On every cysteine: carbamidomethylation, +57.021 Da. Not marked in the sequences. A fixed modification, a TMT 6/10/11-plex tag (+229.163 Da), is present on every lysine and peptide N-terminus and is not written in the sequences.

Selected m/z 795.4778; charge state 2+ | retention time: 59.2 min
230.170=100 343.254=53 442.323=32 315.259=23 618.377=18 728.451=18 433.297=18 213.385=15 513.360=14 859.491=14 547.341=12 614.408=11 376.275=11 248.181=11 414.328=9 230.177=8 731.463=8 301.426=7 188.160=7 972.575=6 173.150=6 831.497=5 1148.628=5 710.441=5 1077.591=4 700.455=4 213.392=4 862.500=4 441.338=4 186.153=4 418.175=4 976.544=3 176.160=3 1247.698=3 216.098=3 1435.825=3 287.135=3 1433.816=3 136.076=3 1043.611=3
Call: LVATNMIANGK
Chance of being right: 0.99
Other contenders: none
Mods: only the fixed ones
Explained intensity: 84%
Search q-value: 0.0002
From protein: WD repeat-containing protein 11 (Wdr11, Q8K1X1)
Taxon: Mus musculus
Precursor neutral mass: 1588.941 Da
Residues the ladder does not order: none
Peak annotations:
m/z 216.098: internal TN
m/z 230.170: cleaved tag
m/z 287.135: internal ATN
m/z 315.259: a1
m/z 343.254: b1
m/z 376.275: y1
m/z 414.328: a2
m/z 418.175: internal ATNM
m/z 433.297: y2
m/z 442.323: b2
m/z 513.360: b3
m/z 547.341: y3
m/z 614.408: b4
m/z 618.377: y4
m/z 700.455: a5
m/z 710.441: b5-H2O
m/z 728.451: b5
m/z 731.463: y5
m/z 831.497: a6
m/z 859.491: b6
m/z 862.500: y6
m/z 972.575: b7
m/z 976.544: y7
m/z 1043.611: b8
m/z 1077.591: y8
m/z 1148.628: y9
m/z 1247.698: y10

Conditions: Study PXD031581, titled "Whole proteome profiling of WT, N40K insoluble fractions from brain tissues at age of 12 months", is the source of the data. The origin of the sample is Mus musculus. Recorded for this sample: run type: fraction series; material: hippocampus; time: 12 months of age; extract: RIPA-insoluble fraction (8 M urea, 2% SDS); tmt mix: wild type and N40K transgenic; fraction: 33. Protease: trypsin. Instrument: Q Exactive HF, HCD.